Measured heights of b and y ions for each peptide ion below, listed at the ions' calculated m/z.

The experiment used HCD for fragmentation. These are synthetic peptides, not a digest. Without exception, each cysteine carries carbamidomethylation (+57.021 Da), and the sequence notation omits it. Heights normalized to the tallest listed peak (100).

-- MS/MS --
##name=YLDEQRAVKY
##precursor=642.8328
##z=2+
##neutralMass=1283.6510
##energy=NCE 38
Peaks
182.081 | 9 (y1)
277.155 | 16 (b2)
310.176 | 32 (y2)
392.182 | 10 (b3)
403.196 | 3 (b6^2+)
409.245 | 2 (y3)
438.714 | 2 (b7^2+)
447.246 | 2 (y7^2+)
480.282 | 2 (y4)
504.759 | 3 (y8^2+)
521.224 | 2 (b4)
552.296 | 2 (b9^2+)
561.301 | 12 (y9^2+)
636.383 | 8 (y5)
764.441 | 25 (y6)
805.384 | 19 (b6)
876.421 | 28 (b7)
893.484 | 30 (y7)
975.489 | 22 (b8)
1008.511 | 100 (y8)
1103.584 | 7 (b9)
1121.595 | 28 (y9)

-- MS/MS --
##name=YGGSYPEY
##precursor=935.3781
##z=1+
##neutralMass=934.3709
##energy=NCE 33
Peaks
182.081 | 1 (y1)
221.092 | 6 (b2)
278.114 | 6 (b3)
311.124 | 9 (y2)
365.146 | 11 (b4)
408.177 | 100 (y3)
528.209 | 2 (b5)
571.240 | 10 (y4)

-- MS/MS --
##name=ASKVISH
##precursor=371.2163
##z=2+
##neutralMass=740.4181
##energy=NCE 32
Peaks
156.077 | 100 (y1)
159.076 | 11 (b2)
243.109 | 84 (y2)
287.171 | 4 (b3)
292.182 | 11 (y5^2+)
335.698 | 15 (y6^2+)
356.193 | 32 (y3)
386.240 | 9 (b4)
455.261 | 54 (y4)
583.356 | 13 (y5)
670.388 | 6 (y6)

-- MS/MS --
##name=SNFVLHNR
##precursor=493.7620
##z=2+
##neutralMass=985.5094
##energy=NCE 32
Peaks
175.119 | 13 (y1)
202.082 | 78 (b2)
270.156 | 8 (y4^2+)
289.162 | 15 (y2)
319.690 | 5 (y5^2+)
349.151 | 44 (b3)
393.224 | 19 (y6^2+)
426.221 | 49 (y3)
448.219 | 8 (b4)
450.246 | 6 (y7^2+)
539.305 | 100 (y4)
638.373 | 59 (y5)
785.442 | 39 (y6)
899.485 | 1 (y7)

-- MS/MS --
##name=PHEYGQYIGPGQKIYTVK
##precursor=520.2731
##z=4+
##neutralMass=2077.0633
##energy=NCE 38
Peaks
147.113 | 46 (y1)
235.119 | 82 (b2)
246.181 | 17 (y2)
264.116 | 2 (b4^2+)
292.627 | 5 (b5^2+)
345.206 | 5 (y9^3+)
347.229 | 12 (y3)
356.656 | 4 (b6^2+)
364.162 | 35 (b3)
376.239 | 2 (y6^2+)
468.779 | 7 (y8^2+)
510.292 | 21 (y4)
517.306 | 39 (y9^2+)
527.225 | 17 (b4)
545.816 | 100 (y10^2+)
584.246 | 27 (b5)
602.358 | 25 (y11^2+)
623.376 | 14 (y5)
661.011 | 2 (y17^3+)
683.890 | 6 (y12^2+)
712.305 | 56 (b6)
751.471 | 15 (y6)
875.368 | 21 (b7)
879.530 | 6 (y7)
936.551 | 15 (y8)
1033.604 | 4 (y9)
1090.625 | 13 (y10)

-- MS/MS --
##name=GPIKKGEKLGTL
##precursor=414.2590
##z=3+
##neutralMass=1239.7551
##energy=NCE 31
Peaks
132.102 | 93 (y1)
155.081 | 100 (b2)
233.150 | 21 (y2)
262.681 | 7 (b5^2+)
268.166 | 19 (b3)
355.713 | 7 (b7^2+)
419.761 | 14 (b8^2+)
423.258 | 45 (y8^2+)
476.303 | 20 (b9^2+)
487.306 | 94 (y9^2+)
504.814 | 28 (b10^2+)
531.350 | 12 (y5)
543.848 | 87 (y10^2+)
555.338 | 59 (b11^2+)
592.374 | 7 (y11^2+)
660.393 | 8 (y6)
717.414 | 35 (y7)
845.509 | 40 (y8)

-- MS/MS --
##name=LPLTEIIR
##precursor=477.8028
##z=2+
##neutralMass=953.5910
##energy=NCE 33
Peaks
175.119 | 7 (y1)
211.144 | 30 (b2)
288.203 | 3 (y2)
324.228 | 1 (b3)
401.287 | 8 (y3)
421.261 | 59 (y7^2+)
530.330 | 17 (y4)
554.318 | 2 (b5)
631.377 | 100 (y5)
744.461 | 75 (y6)
841.514 | 36 (y7)

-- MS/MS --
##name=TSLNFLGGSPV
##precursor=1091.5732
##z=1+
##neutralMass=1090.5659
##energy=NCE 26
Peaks
215.139 | 70 (y2)
416.214 | 38 (y5)
529.298 | 48 (y6)
563.282 | 63 (b5)
676.366 | 80 (y7)
790.409 | 32 (y8)
877.441 | 100 (b9)

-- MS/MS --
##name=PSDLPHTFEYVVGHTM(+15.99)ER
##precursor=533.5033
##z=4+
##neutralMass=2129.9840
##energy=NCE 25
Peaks
175.119 | 9 (y1)
185.092 | 9 (b2)
300.119 | 4 (b3)
324.161 | 28 (b6^2+)
345.155 | 9 (y5^2+)
373.666 | 4 (y6^2+)
374.685 | 17 (b7^2+)
423.200 | 9 (y7^2+)
451.197 | 4 (y3)
472.735 | 4 (y8^2+)
510.256 | 9 (b5)
512.740 | 13 (b9^2+)
541.252 | 4 (y13^3+)
552.245 | 17 (y4)
554.266 | 11 (y9^2+)
573.603 | 24 (y14^3+)
594.272 | 17 (b10^2+)
611.298 | 13 (y15^3+)
618.788 | 11 (y10^2+)
643.806 | 4 (b11^2+)
649.640 | 24 (y16^3+)
678.651 | 100 (y17^3+)
689.304 | 7 (y5)
692.322 | 24 (y11^2+)
693.340 | 4 (b12^2+)
742.846 | 39 (y12^2+)
746.325 | 17 (y6)
811.375 | 9 (y13^2+)
845.393 | 4 (y7)
859.901 | 9 (y14^2+)

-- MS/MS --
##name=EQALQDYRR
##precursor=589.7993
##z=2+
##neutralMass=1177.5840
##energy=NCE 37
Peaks
175.119 | 100 (y1)
258.108 | 56 (b2)
305.159 | 4 (y4^2+)
329.146 | 47 (b3)
331.220 | 3 (y2)
369.188 | 8 (y5^2+)
425.730 | 15 (y6^2+)
442.230 | 5 (b4)
461.249 | 26 (y7^2+)
494.283 | 47 (y3)
525.278 | 46 (y8^2+)
609.310 | 11 (y4)
685.315 | 4 (b6)
737.369 | 10 (y5)
850.453 | 5 (y6)
921.490 | 9 (y7)
1004.480 | 11 (b8)

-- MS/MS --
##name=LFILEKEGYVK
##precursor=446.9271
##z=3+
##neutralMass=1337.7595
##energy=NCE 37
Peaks
147.113 | 100 (y1)
246.181 | 43 (y2)
261.160 | 97 (b2)
362.205 | 7 (y6^2+)
374.244 | 14 (b3)
409.245 | 14 (y3)
426.727 | 4 (y7^2+)
466.266 | 67 (y4)
483.269 | 31 (y8^2+)
539.811 | 6 (y9^2+)
595.309 | 72 (y5)
613.345 | 6 (y10^2+)
723.404 | 88 (y6)
852.446 | 85 (y7)
965.530 | 82 (y8)